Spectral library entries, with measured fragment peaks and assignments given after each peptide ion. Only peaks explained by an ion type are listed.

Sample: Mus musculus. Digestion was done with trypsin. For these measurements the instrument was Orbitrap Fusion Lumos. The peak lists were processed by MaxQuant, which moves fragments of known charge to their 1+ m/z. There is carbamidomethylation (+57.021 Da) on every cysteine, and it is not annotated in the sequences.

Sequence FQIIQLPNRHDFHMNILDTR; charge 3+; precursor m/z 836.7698
120.081 / 7% immonium F
175.119 / 3% y1
242.149 / 2% internal QI
259.107 / 2% b2-17
276.134 / 23% b2
276.166 / 30% y2
389.218 / 11% b3
502.302 / 2% b4
731.401 / 3% y6
862.440 / 5% y7
995.496 / 3% y16-17^2
999.504 / 3% y8
1060.550 / 9% y17^2
1146.572 / 12% y9
1362.724 / 7% b11
1765.851 / 40% y14
1878.936 / 15% y15
2006.996 / 35% y16
2233.146 / 100% b18
2233.170 / 5% y18
2508.295 / 77% prec
Conf.: near certain, 99%

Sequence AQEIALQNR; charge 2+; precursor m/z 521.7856
172.108 / 1% a2
183.076 / 13% b2-17
200.103 / 37% b2
242.149 / 1% internal LQ
258.108 / 3% internal QE
289.162 / 6% y2
301.150 / 1% a3
312.119 / 3% b3-17
329.145 / 26% b3
414.234 / 2% a4
417.220 / 12% y3
425.204 / 1% b4-17
442.230 / 4% b4
486.267 / 2% y8^2
530.304 / 20% y4
584.312 / 1% y5-17
601.341 / 61% y5
714.426 / 39% y6
825.461 / 3% y7-18
826.446 / 3% y7-17
843.467 / 100% y7
953.514 / 6% y8-18
954.500 / 7% y8-17
Conf.: near certain, 99%